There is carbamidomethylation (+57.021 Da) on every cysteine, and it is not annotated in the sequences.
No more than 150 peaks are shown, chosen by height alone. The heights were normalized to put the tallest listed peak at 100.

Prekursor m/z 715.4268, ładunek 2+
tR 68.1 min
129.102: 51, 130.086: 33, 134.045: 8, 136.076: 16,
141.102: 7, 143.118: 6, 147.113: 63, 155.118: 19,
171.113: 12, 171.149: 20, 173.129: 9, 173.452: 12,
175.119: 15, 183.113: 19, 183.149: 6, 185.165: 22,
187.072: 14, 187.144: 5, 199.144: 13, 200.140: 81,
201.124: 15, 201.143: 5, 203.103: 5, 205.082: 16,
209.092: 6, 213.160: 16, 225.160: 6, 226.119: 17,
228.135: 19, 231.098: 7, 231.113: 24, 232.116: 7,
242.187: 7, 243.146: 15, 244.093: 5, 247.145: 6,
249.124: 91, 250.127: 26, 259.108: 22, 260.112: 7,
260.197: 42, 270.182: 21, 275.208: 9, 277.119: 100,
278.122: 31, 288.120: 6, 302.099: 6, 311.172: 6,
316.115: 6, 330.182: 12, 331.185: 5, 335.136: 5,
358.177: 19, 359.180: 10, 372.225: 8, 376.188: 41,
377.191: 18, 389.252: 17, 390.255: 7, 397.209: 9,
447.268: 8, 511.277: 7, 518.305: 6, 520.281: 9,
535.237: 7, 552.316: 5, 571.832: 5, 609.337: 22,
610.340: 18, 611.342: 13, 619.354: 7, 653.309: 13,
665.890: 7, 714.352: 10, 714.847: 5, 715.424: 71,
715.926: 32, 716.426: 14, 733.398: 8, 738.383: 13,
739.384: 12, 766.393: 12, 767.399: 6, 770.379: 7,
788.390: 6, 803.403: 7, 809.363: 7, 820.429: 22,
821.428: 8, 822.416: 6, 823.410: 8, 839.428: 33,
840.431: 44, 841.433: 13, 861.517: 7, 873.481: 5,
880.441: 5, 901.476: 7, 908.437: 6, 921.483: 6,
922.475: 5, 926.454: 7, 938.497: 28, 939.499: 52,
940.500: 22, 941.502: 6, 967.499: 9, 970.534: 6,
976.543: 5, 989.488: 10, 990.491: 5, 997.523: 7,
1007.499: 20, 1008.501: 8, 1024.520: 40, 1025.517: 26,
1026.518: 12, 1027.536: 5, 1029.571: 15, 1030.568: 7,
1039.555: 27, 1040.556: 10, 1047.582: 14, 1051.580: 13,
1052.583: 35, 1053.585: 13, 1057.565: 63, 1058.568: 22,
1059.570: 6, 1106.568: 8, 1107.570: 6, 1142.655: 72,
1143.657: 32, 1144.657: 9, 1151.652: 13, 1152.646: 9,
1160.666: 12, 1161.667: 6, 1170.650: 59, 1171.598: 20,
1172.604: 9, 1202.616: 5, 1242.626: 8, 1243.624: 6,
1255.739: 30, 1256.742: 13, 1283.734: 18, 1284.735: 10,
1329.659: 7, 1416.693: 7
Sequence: VGILADRGTSSIIK
Confidence in the match: good, 90%
Theoretical neutral mass: 1428.8300 Da; Measured neutral mass: 1428.839 Da; Order taken from the database: G2-I3, R7-S10
Ion assignments: a2 = 129.102, y1-17 = 130.086, y1 = 147.113, a3 = 242.187, y2 = 260.197, b3 = 270.182, b11-18^2 = 520.281, y11-18^2 = 571.832, y13^2 = 665.890, precursor^2 = 715.424, precursor^2 13C = 715.926, precursor^2 13C2 = 716.426, y8 = 861.517, b10 = 970.534, y9 = 976.543, y10-18 = 1029.571, y10-18 13C = 1030.568, b11-18 = 1039.555, b11-18 13C = 1040.556, y10 = 1047.582, b11 = 1057.565, b11 13C = 1058.568, b11 13C2 = 1059.570, y11-18 = 1142.655, y11-18 13C = 1143.657, y11-18 13C2 = 1144.657, y11 = 1160.666, y11 13C = 1161.667, b12 = 1170.650, y12-18 = 1255.739, y12-18 13C = 1256.742, b13 = 1283.734, b13 13C = 1284.735
Probable co-eluting peptide: EFVIVTEGYNKK/2 at m/z 713.88, with y2 = 275.208, b2 = 277.119, b3 = 376.188, y3 = 389.252, y4 = 552.316, y5 = 609.337, y6 = 738.383, y7 = 839.428, y8 = 938.497, y9 = 1051.580

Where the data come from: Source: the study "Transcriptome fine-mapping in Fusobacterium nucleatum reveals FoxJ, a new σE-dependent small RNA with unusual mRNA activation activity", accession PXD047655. Sample origin: Fusobacterium nucleatum subsp. nucleatum ATCC 23726. Sample details: strain: ATCC 23726; material: cells; genome: NZ_CP028109.1. Enzyme used for proteolysis: trypsin. Precursors were fragmented using HCD; instrument: Orbitrap Fusion.